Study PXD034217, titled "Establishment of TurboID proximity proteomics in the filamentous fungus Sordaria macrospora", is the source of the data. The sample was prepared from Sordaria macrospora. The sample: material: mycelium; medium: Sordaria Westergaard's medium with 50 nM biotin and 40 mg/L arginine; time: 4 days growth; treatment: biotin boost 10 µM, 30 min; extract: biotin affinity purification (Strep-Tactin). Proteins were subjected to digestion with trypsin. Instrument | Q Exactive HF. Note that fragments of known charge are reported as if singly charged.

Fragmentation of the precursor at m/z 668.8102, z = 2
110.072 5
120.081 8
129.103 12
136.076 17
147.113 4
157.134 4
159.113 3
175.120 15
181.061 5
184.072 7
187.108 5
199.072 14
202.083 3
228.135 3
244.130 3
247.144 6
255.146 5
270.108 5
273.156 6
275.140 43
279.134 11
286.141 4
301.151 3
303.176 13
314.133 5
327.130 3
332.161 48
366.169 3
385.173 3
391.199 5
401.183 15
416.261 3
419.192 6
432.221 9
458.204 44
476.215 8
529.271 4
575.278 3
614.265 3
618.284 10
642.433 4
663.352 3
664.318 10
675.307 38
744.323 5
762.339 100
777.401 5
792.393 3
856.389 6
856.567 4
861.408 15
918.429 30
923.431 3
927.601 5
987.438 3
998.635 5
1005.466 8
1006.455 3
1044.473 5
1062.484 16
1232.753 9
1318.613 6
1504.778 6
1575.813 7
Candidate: (+27.99)-FVGSGVSGGEEGAR
Posterior probability: 0.85
Other contenders: other (0.15)
PTMs: formylation on the N-terminus
Precursor error: +0.3 ppm
Neutral mass: 1335.606 Da
Assigned peaks: y1+ at 175.120, y3+ at 303.176, y4+ at 432.221, y6+ at 618.284, y7+ at 675.307, y8+ at 762.339, y9+ at 861.408, y10+ at 918.429, y11+ at 1005.466, y12+ at 1062.484, b2+ at 275.140, b3+ at 332.161, b4+ at 419.192, b5+ at 476.215, b6+ at 575.278, y8-H2O+ at 744.323, y12-H2O+ at 1044.473, b4-H2O+ at 401.183, b5-H2O+ at 458.204, a2+ at 247.144, a4+ at 391.199, int VS-CO at 159.113, int GSG-H2O at 184.072, int VS at 187.108, int GSG at 202.083, int VGS at 244.130, int VGSG at 301.151, immonium F at 120.081